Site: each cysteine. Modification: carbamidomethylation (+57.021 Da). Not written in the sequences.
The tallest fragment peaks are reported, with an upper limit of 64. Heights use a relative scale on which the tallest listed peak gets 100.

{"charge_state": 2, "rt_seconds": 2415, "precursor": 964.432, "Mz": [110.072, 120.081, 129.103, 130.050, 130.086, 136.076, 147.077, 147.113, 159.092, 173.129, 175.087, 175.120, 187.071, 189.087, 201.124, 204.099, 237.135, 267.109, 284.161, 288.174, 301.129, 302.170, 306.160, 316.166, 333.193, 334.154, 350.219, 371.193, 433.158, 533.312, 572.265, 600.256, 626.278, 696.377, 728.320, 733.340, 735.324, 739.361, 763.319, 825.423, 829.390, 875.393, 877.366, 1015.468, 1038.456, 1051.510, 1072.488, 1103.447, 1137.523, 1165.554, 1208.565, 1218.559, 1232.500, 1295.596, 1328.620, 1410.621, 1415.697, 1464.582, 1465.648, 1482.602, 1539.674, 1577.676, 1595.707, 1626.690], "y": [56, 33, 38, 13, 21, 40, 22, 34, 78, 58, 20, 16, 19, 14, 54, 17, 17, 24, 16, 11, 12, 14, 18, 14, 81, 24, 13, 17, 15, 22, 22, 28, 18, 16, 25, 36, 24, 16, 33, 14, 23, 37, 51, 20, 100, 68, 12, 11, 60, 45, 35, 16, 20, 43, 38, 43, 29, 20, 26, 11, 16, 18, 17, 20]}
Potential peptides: {"FWEHYNPEEYSIWK": "50%", "FWEHYNPEEYSLWK": "50%"}
The sequence fits with Ile and with Leu.
Peaks accounted for for the leading candidate:
- y2, 333.193
- immonium W, 159.092
- y8, 1051.510
- int(SI-CO), 173.129
- immonium H, 110.072
- int(SI), 201.124
- b6, 877.366
- y9, 1165.554
- immonium Y, 136.076
- y10, 1328.620
- y1-H2O, 129.103
- y11^2+, 733.340
- y1, 147.113
- immonium F, 120.081
- b5, 763.319
- b4, 600.256
- b2, 334.154
- a5, 735.324
- int(EH), 267.109
- y4, 533.312
- a4, 572.265
- y1-NH3, 130.086
- b9, 1232.500
- b11-H2O, 1464.582
- a2, 306.160
- b12-H2O, 1577.676
- b12, 1595.707
- y5, 696.377
- y6, 825.423
- y2-NH3, 316.166
- int(HY), 301.129
- b11, 1482.602
- b8, 1103.447

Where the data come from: Sample source (organism): Saccharomyces cerevisiae. The digesting enzyme was trypsin. Instrument and fragmentation method: Q Exactive HF, HCD.